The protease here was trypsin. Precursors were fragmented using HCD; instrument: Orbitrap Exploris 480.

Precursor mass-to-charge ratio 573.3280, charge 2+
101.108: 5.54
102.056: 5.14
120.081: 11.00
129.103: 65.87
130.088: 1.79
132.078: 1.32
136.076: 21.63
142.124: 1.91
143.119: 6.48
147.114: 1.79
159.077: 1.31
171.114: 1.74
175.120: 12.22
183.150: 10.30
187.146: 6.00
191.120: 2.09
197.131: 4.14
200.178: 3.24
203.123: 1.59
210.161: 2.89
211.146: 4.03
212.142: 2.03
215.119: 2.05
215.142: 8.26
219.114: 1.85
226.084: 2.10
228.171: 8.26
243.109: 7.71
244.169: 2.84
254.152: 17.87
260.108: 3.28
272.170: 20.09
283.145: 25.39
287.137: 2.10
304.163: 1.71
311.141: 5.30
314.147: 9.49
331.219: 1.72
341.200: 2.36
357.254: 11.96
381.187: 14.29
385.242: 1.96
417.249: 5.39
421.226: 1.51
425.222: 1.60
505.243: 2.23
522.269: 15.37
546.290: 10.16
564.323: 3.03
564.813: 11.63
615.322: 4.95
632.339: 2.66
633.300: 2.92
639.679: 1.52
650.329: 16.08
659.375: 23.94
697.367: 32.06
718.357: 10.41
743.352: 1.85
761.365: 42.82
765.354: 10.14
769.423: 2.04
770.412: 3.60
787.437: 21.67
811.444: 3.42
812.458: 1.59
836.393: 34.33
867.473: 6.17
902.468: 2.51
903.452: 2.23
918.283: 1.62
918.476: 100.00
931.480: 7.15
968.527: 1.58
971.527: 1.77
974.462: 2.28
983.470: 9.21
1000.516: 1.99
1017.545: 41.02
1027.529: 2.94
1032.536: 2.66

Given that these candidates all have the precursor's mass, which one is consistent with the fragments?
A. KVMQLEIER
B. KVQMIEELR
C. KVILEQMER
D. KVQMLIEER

Choice A, KVMQLEIER.

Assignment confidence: high, 99%
Fragment annotation:
  101.108 a1
  102.056 Imm-E
  175.120 y1
  200.178 a2
  210.161 b2-H2O
  211.146 b2-NH3
  228.171 b2
  287.137 y2-NH3
  304.163 y2
  331.219 a3
  341.200 b3-H2O
  417.249 y3
  546.290 y4
  564.323 p-H2O++
  564.813 p-NH3++
  659.375 y5
  769.423 y6-H2O
  770.412 y6-NH3
  787.437 y6
  918.476 y7
  971.527 b8
  1000.516 y8-NH3
  1017.545 y8
Probable co-eluting peptide: YFADQPSYR (2+), giving b2 311.141, y4 522.269, y5 650.329, y6 765.354, y7 836.393